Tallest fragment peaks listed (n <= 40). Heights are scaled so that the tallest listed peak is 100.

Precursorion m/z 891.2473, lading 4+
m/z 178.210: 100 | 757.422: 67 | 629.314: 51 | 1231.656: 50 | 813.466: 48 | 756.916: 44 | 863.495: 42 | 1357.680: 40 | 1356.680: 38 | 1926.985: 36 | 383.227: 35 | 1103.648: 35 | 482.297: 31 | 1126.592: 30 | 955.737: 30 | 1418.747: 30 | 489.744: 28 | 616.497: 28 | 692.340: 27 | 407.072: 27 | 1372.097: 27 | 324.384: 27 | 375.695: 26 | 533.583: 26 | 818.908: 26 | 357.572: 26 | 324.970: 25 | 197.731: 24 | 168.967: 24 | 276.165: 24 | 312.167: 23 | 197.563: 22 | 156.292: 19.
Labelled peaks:
y2+: 276.165
y11+: 1231.656
y14++: 756.916
y15++: 813.466
y21++: 1103.648
b10+: 1126.592
b11++: 629.314
b12+: 1356.680
internal PTAI: 383.227
internal PTAIV: 482.297
y14++ M+1: 757.422
b12+ M+1: 1357.680
Peptide candidates:
#1 AELADRLPPYMVPTAIVVLPALPLTSSNKLDTR (60%)
#2 none of these (40%)
Measured neutral mass: 3560.960 Da

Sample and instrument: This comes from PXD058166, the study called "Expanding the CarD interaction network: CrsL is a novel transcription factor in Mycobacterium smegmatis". Species of origin: Mycolicibacterium smegmatis. The sample: material: cells; genotype: ApeB-FLAG; treatment: anhydrotetracycline induction; dose: 10 ng/mL anhydrotetracycline; time: stationary phase (24 h); medium: Middlebrook 7H9 with 0.2% glycerol and 0.05% Tween 80; extract: anti-FLAG immunoprecipitation eluate. Protein digestion was performed with trypsin. The fragmentation method was HCD, and the measurements were made on Orbitrap Fusion Lumos.